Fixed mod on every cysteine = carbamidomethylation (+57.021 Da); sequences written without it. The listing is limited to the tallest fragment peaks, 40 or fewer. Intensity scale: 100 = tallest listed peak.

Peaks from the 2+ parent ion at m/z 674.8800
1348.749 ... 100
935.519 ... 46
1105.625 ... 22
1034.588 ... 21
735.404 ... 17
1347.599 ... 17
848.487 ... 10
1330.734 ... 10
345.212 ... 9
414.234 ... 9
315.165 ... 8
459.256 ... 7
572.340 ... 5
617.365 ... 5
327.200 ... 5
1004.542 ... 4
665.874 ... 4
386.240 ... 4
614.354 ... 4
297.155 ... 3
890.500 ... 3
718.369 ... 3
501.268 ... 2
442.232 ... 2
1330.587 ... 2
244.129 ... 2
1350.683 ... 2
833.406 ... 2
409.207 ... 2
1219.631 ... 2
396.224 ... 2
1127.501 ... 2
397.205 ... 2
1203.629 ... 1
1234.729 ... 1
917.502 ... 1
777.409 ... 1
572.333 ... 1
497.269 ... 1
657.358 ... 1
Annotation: 345.212: y3 +PTK, 459.256: y4 +N, 572.340: y5 +L, 735.404: y6 +Y, 848.487: y7 +I, 935.519: y8 +S, 1034.588: y9 +V, 1105.625: y10 +A, 617.365: y11++ +K, 244.129: b2 +DK, 315.165: b3 +A, 414.234: b4 +V, 501.268: b5 +S, 614.354: b6 +I, 777.409: b7 +Y, 890.500: b8 +L, 1004.542: b9 +N, 327.200: y3-H2O, 442.232: y4-NH3, 718.369: y6-NH3, 917.502: y8-H2O, 297.155: b3-H2O, 396.224: b4-H2O, 397.205: b4-NH3, 386.240: a4, 665.874: precursor-H2O++, 1348.749: precursor
Match: DKAVSIYLNPTK
Probability: 99%
Lower-ranked matches: n/a
Mods: none
Mass error: +4.2 ppm
Explained intensity: 87%
Bond coverage: 9 of 11

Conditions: This one is from Chryseobacterium nematophagum. Sample conditions: material: culture supernatant (secreted proteins); genotype: wild type; time: overnight culture; extract: TCA precipitation. The peptides result from digestion with trypsin. Source instrument: timsTOF HT.